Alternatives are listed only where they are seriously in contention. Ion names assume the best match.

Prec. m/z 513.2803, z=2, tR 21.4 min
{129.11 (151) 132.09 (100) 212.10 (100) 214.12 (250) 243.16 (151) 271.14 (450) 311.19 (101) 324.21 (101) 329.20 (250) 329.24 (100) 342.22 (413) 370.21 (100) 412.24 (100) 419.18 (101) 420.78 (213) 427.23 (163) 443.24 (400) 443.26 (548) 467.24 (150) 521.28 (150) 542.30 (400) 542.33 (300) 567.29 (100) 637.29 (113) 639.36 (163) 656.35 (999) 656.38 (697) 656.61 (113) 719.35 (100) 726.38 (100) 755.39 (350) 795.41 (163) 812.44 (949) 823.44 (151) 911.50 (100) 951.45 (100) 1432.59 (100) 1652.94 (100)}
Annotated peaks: 329.20 -> y3 +PGR, 443.24 -> y4 +N, 542.30 -> y5 +V, 656.35 -> y6 +N, 755.39 -> y7 +V, 812.44 -> y8 +G, 911.50 -> y9 +V, 214.12 -> b3 +GGV, 271.14 -> b4 +G, 370.21 -> b5 +V, 795.41 -> y8-NH3, 467.24 -> b6-NH3, 342.22 -> a5, 212.10 -> int NP, 427.23 -> int VNVN
Best candidate: GGVGVNVNPGR [99%]
Mods: none | Formula: C42H72N16O14 | Calculated mass: 1024.5414 Da | Precursor mass error: +4.5 ppm | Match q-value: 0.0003 | Precursor neutral mass: 1024.546 Da | Order not shown by the fragments: P9-R11

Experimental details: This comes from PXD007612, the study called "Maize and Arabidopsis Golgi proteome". The study's record names Arabidopsis thaliana and Zea mays. Proteins were digested with trypsin. Data were collected on TripleTOF 5600.